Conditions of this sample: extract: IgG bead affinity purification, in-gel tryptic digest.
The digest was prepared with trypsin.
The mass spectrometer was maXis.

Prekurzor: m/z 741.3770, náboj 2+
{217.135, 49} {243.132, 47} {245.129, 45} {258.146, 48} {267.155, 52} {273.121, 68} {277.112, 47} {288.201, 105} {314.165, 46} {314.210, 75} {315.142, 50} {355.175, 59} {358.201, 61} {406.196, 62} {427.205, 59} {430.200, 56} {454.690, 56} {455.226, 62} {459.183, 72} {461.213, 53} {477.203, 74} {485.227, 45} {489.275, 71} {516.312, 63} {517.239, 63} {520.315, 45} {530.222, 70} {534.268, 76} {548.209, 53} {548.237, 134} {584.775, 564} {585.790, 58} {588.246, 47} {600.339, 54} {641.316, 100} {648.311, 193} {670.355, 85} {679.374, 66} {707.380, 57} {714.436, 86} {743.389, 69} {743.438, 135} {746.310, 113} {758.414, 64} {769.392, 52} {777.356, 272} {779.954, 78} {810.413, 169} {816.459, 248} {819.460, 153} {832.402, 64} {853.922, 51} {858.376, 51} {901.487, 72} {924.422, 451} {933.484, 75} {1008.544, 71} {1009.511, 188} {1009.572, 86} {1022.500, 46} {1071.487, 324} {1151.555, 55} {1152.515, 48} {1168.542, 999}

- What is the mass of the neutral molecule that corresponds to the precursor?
  It comes to 1480.739 Da, via (m/z − 1.00728) × 2.

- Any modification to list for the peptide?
  The answer is no.

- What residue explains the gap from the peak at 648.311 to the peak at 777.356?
  The step is 129.045; glutamate (E) has residue mass 129.043 and matches it.

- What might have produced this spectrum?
  SIIPFFENQMQK - 0.99

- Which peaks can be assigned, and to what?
  1168.542 y9; 584.775 y9++; 924.422 y7; 1071.487 y8; 777.356 y6; 648.311 y5; 641.316 y10++; 534.268 y4; 314.210 b3; 517.239 y4-NH3; 217.135 PF-CO internal; 258.146 y2-NH3; 245.129 PF internal

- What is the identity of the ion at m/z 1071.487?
  The peak at m/z 1071.487 is y8: the last 8 residues (FFENQMQK), charge 1+.

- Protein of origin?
  Flowering locus K homology domain (FLK, Q9SR13), residues 357 to 368; number of other genes with the same peptide: 4.

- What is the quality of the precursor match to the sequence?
  The m/z calculates to 741.3765, so the error is +0.7 ppm.

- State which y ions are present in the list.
  y4, y5, y6, y7, y8, y9 and y10.